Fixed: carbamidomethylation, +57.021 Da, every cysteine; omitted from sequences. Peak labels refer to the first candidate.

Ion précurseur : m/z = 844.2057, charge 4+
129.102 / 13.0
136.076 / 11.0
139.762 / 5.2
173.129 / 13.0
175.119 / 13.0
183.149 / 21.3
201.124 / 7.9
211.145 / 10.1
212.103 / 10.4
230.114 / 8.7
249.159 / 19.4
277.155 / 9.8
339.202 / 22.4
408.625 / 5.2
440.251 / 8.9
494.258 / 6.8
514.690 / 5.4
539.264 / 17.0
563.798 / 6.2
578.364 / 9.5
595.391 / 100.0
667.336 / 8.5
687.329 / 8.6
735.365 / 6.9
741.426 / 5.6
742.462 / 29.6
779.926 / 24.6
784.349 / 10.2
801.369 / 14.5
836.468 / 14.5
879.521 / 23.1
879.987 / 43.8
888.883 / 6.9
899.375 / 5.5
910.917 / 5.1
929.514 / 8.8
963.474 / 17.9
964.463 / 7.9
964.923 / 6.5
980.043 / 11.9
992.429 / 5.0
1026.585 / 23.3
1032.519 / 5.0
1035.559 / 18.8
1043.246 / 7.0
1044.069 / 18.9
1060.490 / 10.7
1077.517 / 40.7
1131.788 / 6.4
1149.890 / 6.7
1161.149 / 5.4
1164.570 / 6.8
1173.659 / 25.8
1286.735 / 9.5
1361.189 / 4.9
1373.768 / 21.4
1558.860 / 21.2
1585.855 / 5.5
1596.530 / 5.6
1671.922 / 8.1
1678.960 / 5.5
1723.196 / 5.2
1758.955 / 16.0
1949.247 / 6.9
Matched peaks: 595.391 (y5), 879.987 (y15^2), 1077.517 (b9), 742.462 (y6), 1173.659 (y9), 779.926 (y13^2), 1026.585 (y8), 879.521 (y7), 339.202 (int(PIQ)), 1373.768 (y11), 183.149 (int(PI-CO)), 1558.860 (y13), 249.159 (a2), 1044.069 (y18^2), 1035.559 (y18-NH3^2), 963.474 (b8), 539.264 (b9^2), 1758.955 (y15), 836.468 (y14^2), 175.119 (y1), 173.129 (int(TV-CO)), 980.043 (y17^2), 136.076 (immonium Y), 1060.490 (b9-NH3), 212.103 (int(NP)), 211.145 (int(PI)), 277.155 (b2), 578.364 (y5-NH3), 1286.735 (y10), 440.251 (int(PIQT)), 929.514 (y16^2), 230.114 (int(QT)), 1671.922 (y14), 201.124 (int(TV)), 735.365 (b6)
Shortlist:
* LYKSENLDNPIQTVSLGQSLFFHFPPLLR (99%)
Modified residues: none | Formula: C158H241N39O43 | Theoretical neutral mass: 3372.7870 Da | Order not fixed by the main ion series: L1-Y2, K3-N6, L7-D8, P10-I11, G17-Q18, P25-L28

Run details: Sampled organism(s): Homo sapiens. Conditions of this sample: clinical group: histologically normal; time: fetal; material: testis; extract: basic reversed-phase peptide fractionation; method: basic reversed-phase fractionation, LTQ Orbitrap Elite; fraction: 03. The protein sample was treated with trypsin for digestion. Fragmented by HCD.